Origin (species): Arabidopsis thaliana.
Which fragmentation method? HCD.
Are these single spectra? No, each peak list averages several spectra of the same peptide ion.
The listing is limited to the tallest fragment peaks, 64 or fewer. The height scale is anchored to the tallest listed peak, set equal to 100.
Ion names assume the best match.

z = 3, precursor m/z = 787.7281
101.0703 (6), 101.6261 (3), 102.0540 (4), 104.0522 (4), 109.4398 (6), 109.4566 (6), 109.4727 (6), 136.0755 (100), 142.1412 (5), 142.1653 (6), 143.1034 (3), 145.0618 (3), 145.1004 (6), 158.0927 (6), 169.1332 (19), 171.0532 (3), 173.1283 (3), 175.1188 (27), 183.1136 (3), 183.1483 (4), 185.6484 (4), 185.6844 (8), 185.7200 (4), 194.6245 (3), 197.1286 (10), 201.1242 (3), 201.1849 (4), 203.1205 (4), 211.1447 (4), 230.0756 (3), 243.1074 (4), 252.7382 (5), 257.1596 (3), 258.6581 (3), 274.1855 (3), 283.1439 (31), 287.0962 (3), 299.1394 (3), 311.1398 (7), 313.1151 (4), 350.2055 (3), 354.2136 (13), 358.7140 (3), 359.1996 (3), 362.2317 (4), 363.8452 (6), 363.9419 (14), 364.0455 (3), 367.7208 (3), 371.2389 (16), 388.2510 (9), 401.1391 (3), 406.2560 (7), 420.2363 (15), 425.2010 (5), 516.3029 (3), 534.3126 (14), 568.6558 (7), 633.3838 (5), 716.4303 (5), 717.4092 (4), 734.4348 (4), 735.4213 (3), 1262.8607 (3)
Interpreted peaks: 175.1188 -> y1; 274.1855 -> y2; 371.2389 -> y3; 406.2560 -> b1; 534.3126 -> b2; 633.3838 -> b3; 734.4348 -> b4; 158.0927 -> y1-17; 257.1596 -> y2-17; 354.2136 -> y3-17; 516.3029 -> b2-18; 716.4303 -> b4-18; 717.4092 -> b4-17; 169.1332 -> int(VP-28); 173.1283 -> int(VT-28); 183.1136 -> int(VT-18); 197.1286 -> int(VP); 201.1242 -> int(VT); 230.0756 -> int(ND); 101.0703 -> Imm-Q; 102.0540 -> Imm-E; 104.0522 -> Imm-M; 136.0755 -> Imm-Y
Best candidate: (itraq8)-TQVTVEYYNDN(deam)GAMVPVR (prob. 0.75) or (itraq8)-TQVTVEYYN(deam)DNGAMVPVR (prob. 0.15)
The fragments leave the site open.
Protein: S-adenosylmethionine synthase 2 (SAM2, P17562) | Protein positions: 170-187